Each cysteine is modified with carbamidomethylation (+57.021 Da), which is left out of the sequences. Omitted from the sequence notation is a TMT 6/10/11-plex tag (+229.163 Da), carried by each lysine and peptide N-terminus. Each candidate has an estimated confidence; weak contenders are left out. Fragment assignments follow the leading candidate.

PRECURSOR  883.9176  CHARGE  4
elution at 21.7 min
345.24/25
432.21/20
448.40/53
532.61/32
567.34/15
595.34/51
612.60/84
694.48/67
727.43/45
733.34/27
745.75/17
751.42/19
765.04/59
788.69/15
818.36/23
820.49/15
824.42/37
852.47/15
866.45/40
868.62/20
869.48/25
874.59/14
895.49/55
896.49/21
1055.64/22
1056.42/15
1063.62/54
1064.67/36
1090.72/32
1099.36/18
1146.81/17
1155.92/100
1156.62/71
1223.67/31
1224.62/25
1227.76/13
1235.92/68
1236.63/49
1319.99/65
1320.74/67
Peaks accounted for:
y6 895.49
y6²⁺ 448.40
y8 +PA 1063.62
y8²⁺ 532.61
y9 +C 1223.67
y9²⁺ 612.60
b14²⁺ 745.75
b20²⁺ 1055.64
b21²⁺ +S 1099.36
b22²⁺ +I 1155.92
b23²⁺ +C 1235.92
b25²⁺ +PA 1319.99
b22-H2O²⁺ 1146.81
y6+i 896.49
y8+i 1064.67
y9+i 1224.62
Suggested sequence: AQSGTR(me)GGAGNTSTSCGDSNSICPAPSTM(ox)SK
Estimated confidence: very weak
Observed mass: 3531.641 Da

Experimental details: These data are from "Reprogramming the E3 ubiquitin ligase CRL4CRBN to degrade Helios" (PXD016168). Organism(s): Homo sapiens. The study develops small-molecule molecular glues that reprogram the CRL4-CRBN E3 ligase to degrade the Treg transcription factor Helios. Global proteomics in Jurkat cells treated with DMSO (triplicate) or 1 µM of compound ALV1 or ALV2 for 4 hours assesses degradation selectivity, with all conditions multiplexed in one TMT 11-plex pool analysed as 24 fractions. Experimental condition: run type: fraction series; strain: Jurkat; material: cells; health: T-cell acute lymphoblastic leukemia cell line; time: 4 hours; tmt channels: vehicle (DMSO) x3, ALV1 1 µM, ALV2 1 µM; fraction: 10. The proteins had been digested by trypsin. The mass spectrometer used was Orbitrap Fusion Lumos, with CID as the fragmentation method. The fragment scans are low resolution (about ±0.5 m/z).